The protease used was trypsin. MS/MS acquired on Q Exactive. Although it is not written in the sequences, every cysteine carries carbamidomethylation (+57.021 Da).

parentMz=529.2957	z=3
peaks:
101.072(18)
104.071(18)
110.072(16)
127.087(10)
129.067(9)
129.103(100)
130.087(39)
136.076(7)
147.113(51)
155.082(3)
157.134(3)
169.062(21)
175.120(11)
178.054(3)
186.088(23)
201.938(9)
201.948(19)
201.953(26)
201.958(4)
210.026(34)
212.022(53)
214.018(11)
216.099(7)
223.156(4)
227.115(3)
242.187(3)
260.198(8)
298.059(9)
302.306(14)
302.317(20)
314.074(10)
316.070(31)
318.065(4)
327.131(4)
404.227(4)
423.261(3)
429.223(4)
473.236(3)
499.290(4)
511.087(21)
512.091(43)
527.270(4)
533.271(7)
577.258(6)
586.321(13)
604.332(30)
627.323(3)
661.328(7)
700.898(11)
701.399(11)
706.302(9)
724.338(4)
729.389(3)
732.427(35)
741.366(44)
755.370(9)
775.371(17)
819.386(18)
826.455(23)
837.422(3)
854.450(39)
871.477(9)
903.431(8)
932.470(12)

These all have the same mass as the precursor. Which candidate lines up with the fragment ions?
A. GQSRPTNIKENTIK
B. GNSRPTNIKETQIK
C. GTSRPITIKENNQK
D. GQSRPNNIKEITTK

Answer: A (GQSRPTNIKENTIK).

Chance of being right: 99%
Assignments:
- 147.113: y1
- 260.198: y2
- 604.332: y5
- 732.427: y6
- 423.261: y7^2+
- 700.898: y12^2+
- 186.088: b2
- 429.223: b4
- 627.323: b6
- 741.366: b7
- 854.450: b8
- 129.103: y1-H2O
- 130.087: y1-NH3
- 242.187: y2-H2O
- 586.321: y5-H2O
- 169.062: b2-NH3
- 724.338: b7-NH3
- 837.422: b8-NH3
- 826.455: a8
- 473.236: KENT internal
- 101.072: imm. Q
- 701.399: y12^2+ M+1